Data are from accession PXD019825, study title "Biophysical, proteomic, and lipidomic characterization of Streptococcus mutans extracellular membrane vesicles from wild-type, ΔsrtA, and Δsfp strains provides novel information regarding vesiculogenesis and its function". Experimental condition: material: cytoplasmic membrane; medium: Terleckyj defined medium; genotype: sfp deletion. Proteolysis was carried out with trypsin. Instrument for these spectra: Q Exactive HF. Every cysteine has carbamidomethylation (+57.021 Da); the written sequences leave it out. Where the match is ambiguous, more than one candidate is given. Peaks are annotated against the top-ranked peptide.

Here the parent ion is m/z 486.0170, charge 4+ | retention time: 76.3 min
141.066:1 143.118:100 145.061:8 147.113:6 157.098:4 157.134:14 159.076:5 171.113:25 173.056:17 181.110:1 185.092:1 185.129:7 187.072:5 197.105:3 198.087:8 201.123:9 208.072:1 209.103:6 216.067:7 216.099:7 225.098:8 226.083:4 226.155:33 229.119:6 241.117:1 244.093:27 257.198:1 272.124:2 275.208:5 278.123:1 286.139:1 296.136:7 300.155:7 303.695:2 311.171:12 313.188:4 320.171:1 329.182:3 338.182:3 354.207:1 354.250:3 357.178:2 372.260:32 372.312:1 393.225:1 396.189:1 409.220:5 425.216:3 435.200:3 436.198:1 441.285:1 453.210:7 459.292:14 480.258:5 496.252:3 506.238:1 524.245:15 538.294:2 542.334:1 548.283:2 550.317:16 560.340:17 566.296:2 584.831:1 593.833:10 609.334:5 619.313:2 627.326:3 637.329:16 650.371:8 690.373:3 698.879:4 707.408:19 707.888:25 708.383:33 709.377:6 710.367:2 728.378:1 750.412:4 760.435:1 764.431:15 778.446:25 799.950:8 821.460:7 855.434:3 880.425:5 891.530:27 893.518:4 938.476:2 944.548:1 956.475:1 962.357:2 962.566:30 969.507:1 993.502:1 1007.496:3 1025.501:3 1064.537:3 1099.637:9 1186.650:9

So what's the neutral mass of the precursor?
1940.039 Da, where the mass equals 4 times (m/z − 1.00728).

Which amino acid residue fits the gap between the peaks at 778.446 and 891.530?
The gap amounts to 113.084; the matching residue is leucine or isoleucine (L/I) at residue mass 113.084.

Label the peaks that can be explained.
- 143.118: a2+
- 226.155: int PK
- 372.260: y3+
- 962.566: y9+
- 244.093: int GDA
- 891.530: y8+
- 171.113: b2+
- 778.446: y7+
- 707.888: y13++
- 707.408: y6+
- 173.056: int GD
- 560.340: y5+
- 550.317: y10++
- 764.431: y14++
- 459.292: y4+
- 157.134: int AL-CO
- 593.833: y11++
- 1186.650: y11+
- 201.123: int LS
- 225.098: int SH
- 145.061: int GD-CO
- 799.950: y15++
- 650.371: y12++
- 296.136: int SHA
- 300.155: int DAL
- 185.129: int AL
- 453.210: int DLSH
- 229.119: int LD
- 209.103: int HA
- 147.113: y1+
- 409.220: int LSHA
- 159.076: int DA-CO
- 275.208: y2+
- 187.072: int DA
- 698.879: y13-H2O++
- 157.098: int VG
- 313.188: int SPK
- 354.250: y3-H2O+
- 197.105: int SH-CO
- 338.182: int LSH
- 272.124: int VGD
- 357.178: int GDAL
- 396.189: b5-H2O+
- 944.548: y9-H2O+
- 760.435: y7-H2O+
- 441.285: y4-H2O+
- 584.831: y11-H2O++
- 393.225: int HALA
- 354.207: y6++
- 257.198: y2-H2O+
- 542.334: y5-H2O+
- 320.171: int LSH-H2O
- 185.092: int SP
- 278.123: int SHA-H2O
- 181.110: int HA-CO
- 286.139: int TSP

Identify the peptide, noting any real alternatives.
1. AVGDALDLSHALAFTSPKK, 99%

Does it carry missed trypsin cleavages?
Total missed: 1 (after K18).

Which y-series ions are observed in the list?
y1, y2, y3, y4, y5, y6, y7, y8, y9, y10, y11, y12, y13, y14 and y15.

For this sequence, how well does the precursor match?
The theoretical m/z is 486.0165, which gives an error of +1.1 ppm.

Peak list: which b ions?
b2.